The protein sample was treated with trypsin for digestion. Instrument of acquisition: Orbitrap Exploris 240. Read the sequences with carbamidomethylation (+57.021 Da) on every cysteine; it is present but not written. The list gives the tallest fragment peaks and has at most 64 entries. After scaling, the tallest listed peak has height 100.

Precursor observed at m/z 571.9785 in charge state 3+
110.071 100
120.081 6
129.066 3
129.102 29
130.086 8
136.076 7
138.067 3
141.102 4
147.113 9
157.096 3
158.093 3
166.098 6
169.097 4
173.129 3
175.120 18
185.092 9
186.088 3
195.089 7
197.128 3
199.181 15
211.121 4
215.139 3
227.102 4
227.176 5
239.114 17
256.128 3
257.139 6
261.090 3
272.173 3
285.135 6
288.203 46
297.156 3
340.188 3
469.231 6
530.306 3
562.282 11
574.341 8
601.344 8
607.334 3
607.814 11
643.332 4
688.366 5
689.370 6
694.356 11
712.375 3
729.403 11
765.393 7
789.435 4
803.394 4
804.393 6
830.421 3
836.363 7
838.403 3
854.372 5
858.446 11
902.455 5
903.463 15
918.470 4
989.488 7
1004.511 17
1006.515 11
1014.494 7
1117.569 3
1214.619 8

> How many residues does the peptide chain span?
Residues: 15.

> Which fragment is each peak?
m/z 110.071: imm. H
m/z 120.081: imm. F
m/z 129.102: y1-H2O
m/z 130.086: y1-NH3
m/z 147.113: y1
m/z 199.181: a2
m/z 227.176: b2
m/z 297.156: PAQ internal
m/z 607.814: y10^2+
m/z 643.332: y11^2+
m/z 789.435: y6
m/z 918.470: y7
m/z 1117.569: y9
m/z 1214.619: y10

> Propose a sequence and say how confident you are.
ILTTAPAQEFEHTKK (prob. 99%)

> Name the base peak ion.
m/z 110.071 corresponds to imm. H, i.e. the immonium ion of histidine.

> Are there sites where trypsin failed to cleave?
1 skipped, after K14.

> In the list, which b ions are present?
b2.

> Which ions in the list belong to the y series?
y1, y6, y7, y9, y10 and y11.